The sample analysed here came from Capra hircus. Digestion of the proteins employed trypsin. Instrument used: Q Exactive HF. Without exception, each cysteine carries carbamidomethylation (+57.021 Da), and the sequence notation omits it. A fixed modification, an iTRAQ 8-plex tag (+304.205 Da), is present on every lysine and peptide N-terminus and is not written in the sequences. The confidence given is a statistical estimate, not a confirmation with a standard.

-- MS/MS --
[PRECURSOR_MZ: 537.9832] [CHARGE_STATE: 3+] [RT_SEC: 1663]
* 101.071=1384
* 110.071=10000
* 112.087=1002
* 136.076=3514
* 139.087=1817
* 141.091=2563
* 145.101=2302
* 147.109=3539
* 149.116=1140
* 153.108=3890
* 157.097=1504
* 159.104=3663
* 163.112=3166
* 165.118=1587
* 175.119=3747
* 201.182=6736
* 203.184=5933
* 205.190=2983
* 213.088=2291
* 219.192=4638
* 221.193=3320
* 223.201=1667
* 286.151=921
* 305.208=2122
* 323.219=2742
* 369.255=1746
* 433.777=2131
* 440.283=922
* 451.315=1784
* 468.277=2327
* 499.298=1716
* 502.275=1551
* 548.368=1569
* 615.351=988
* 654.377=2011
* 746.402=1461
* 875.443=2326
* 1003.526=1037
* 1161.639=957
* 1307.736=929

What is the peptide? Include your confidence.
1) KEMIAQQR - confident, 99%

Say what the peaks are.
101.071 -> imm Q, 112.087 -> imm R-NH3, 175.119 -> y1, 286.151 -> y2-NH3, 369.255 -> b1++, 433.777 -> b2++, 499.298 -> b3++, 502.275 -> y4, 615.351 -> y5, 746.402 -> y6, 875.443 -> y7

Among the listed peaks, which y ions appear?
y1, y4, y5, y6 and y7.

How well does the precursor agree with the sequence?
m/z (calc) = 537.9869; error = -6.8 ppm.

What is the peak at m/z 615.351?
m/z 615.351 = y5; the last 5 residues (IAQQR), charge 1+.